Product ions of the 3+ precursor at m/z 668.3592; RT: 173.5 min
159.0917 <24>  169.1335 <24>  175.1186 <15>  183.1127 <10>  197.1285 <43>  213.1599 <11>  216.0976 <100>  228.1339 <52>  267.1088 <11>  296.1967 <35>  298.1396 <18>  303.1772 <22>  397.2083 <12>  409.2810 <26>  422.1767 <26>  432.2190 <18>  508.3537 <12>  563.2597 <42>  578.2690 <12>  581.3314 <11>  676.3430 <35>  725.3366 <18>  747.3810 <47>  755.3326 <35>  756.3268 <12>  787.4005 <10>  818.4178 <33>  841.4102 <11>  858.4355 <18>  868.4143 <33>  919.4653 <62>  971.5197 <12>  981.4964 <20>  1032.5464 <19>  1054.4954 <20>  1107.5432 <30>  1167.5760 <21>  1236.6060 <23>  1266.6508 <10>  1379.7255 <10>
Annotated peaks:
175.12 y1+ +R
303.18 y3+ +GA
432.22 y4+ +E
563.26 y5+ +M
676.34 y6+ +I
747.38 y7+ +A
818.42 y8+ +A
919.47 y9+ +T
1032.55 y10+ +I
228.13 b2+ +LN
787.40 b7+
858.44 b8+ +A
971.52 b9+ +L
841.41 b8-NH3+
298.14 internal PEA
397.21 internal PEAV
581.33 internal PEAVAL
Best hit: LNYPEAVALITAAIMEGAR
Confidence: 99%
Bond coverage: 12 of 18; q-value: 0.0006; Protein: Urease subunit gamma (ureA, Q1LPT2); Residues: 30-48; Order not shown by the fragments: L1-N2, Y3-V7, G17-A18

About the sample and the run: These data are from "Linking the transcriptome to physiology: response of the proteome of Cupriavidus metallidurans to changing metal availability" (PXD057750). Sample: Cupriavidus metallidurans CH34. Recorded for this sample: medium: Tris-buffered mineral salt medium with sodium gluconate. The protein sample was treated with trypsin for digestion. MS/MS on Orbitrap Exploris 480, fragmentation by HCD.